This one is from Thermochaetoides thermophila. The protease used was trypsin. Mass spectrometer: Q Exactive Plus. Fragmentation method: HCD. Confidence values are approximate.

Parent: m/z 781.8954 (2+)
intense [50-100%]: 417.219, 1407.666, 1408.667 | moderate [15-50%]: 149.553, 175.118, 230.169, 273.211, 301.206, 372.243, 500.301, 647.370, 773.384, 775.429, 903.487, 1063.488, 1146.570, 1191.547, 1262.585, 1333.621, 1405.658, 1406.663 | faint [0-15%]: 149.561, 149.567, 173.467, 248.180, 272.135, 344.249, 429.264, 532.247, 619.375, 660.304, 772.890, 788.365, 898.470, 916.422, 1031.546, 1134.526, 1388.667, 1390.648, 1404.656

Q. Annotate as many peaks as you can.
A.
y(1)	175.118
y(3)	417.219
y(4)	532.247
y(5)	660.304
y(6)	788.365
y(7)	916.422
y(8)	1063.488
y(9)	1134.526
y(10)	1191.547
y(11)	1262.585
b(1)	301.206
b(2)	372.243
b(3)	429.264
b(4)	500.301
b(5)	647.370
b(6)	775.429
b(7)	903.487
b(8)	1031.546
b(9)	1146.570
b(11)	1388.667
y(2)-NH3	272.135
a(1)	273.211
a(2)	344.249
a(5)	619.375
precursor-H2O^2+	772.890
precursor-NH3^2+	773.384
intact tag	230.169

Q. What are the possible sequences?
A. {"(tmt)-AAGAFQQQDQNR": "99%"}